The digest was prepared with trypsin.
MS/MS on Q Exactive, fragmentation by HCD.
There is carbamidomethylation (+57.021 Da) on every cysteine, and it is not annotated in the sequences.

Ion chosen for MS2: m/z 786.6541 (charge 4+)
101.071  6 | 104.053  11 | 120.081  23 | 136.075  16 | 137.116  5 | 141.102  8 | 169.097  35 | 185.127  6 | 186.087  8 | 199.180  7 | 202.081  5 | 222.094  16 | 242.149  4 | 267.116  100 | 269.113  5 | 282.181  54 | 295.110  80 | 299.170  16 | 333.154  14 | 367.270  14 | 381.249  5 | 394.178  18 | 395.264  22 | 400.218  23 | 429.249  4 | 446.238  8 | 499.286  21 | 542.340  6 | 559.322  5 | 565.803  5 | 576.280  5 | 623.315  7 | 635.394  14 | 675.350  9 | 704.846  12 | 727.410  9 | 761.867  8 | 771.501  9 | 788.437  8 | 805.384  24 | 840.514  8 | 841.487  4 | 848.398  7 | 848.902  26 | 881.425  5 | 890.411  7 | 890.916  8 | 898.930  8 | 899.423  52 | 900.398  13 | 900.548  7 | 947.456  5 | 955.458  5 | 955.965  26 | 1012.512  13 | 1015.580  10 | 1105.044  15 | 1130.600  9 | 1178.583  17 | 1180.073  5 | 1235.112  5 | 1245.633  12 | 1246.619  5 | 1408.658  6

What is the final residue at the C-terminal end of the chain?
Arginine, i.e. R.

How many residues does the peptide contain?
Peptide length = 28 residues.

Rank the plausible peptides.
MYVPALIFGQLLTSSNYDDDEK(+8.01)K(+8.01)VTGGR(+10.01)
Confidence in the match: 0.99
Alternative assignments: -

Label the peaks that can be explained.
- Q immonium, 101.071
- M immonium, 104.053
- F immonium, 120.081
- Y immonium, 136.075
- int(PA-28), 141.102
- int(PA), 169.097
- y1, 185.127
- int(GQ), 186.087
- int(SN), 202.081
- y2, 242.149
- a2, 267.116
- int(PAL), 282.181
- b2, 295.110
- y3, 299.170
- int(FGQ), 333.154
- int(VPAL), 381.249
- b3, 394.178
- int(PALI), 395.264
- y4, 400.218
- int(IFGQ), 446.238
- y5, 499.286
- y10^2+, 565.803
- y11^2+, 623.315
- y6, 635.394
- b6, 675.350
- y12^2+, 704.846
- y13^2+, 761.867
- y7, 771.501
- b7, 788.437
- y14^2+, 805.384
- y15^2+, 848.902
- y16-18^2+, 890.411
- y16-17^2+, 890.916
- y16^2+, 899.423
- y8, 900.548
- y17-17^2+, 947.456
- y17^2+, 955.965
- y18^2+, 1012.512
- y9, 1015.580
- y20^2+, 1105.044
- y10, 1130.600
- y21^2+, 1178.583
- y22^2+, 1235.112
- y11, 1245.633

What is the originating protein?
DNA topoisomerase 2-alpha (TOP2A, P11388), residues 135 to 162.